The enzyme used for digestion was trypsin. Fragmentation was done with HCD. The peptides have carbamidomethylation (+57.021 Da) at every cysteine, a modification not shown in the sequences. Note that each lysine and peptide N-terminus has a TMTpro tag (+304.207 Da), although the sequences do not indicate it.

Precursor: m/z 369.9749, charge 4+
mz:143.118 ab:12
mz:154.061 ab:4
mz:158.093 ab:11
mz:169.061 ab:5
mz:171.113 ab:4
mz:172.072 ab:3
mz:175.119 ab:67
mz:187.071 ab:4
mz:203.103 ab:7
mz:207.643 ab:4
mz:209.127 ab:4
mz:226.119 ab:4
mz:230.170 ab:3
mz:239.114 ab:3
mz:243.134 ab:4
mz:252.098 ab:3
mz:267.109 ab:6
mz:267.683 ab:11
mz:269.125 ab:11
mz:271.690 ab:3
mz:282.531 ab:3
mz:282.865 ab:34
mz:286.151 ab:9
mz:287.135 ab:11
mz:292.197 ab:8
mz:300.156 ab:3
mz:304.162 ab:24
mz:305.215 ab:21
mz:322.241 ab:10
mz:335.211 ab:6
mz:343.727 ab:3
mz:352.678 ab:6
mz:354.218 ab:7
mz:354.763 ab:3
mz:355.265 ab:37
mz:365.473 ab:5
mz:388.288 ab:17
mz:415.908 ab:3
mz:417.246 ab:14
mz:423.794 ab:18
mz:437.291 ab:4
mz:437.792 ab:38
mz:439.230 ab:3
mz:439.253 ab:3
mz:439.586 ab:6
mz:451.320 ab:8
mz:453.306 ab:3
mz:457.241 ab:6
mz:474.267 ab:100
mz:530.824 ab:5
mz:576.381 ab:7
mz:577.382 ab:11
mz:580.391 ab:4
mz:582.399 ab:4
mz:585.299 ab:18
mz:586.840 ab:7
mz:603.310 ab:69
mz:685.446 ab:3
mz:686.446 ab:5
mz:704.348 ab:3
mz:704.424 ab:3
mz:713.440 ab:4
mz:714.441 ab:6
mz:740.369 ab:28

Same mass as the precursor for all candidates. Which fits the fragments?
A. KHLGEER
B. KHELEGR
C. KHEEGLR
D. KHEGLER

D; KHEGLER. Number of matched b and y ions: 6 for A, 7 for B, 7 for C and 12 for D.

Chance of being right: 0.99
Annotated peaks:
143.12: GL-CO internal
158.09: y1-NH3+
169.06: EG-H2O internal
171.11: GL internal
175.12: y1+
187.07: EG internal
209.13: y3++
239.11: HE-CO internal
243.13: LE internal
267.11: HE internal
286.15: y2-H2O+
287.14: y2-NH3+
292.20: b2+++
300.16: EGL internal
304.16: y2+
305.22: whole tag
335.21: b3+++
354.22: b4+++
365.47: parent-H2O++++
417.25: y3+
437.79: b2++
457.24: y4-NH3+
474.27: y4+
530.82: b4++
585.30: y5-H2O+
603.31: y5+
740.37: y6+